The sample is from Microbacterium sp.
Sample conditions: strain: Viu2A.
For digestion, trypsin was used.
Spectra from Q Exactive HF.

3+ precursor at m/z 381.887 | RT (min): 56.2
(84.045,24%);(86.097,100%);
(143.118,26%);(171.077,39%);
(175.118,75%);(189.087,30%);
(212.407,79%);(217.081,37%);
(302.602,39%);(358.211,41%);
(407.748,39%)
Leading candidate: TDIVAEALRR - 0.90
Molecular formula: C48H86N16O16 | Share of listed intensity explained: 65% | Bonds covered: 4 of 9 | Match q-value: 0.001 | Observed mass: 1142.639 Da
Peak annotations:
m/z 86.097: Imm-L/I
m/z 175.118: y1
m/z 358.211: y6^2
m/z 407.748: y7^2
m/z 217.081: b2
m/z 189.087: a2
m/z 84.045: Imm-E-H2O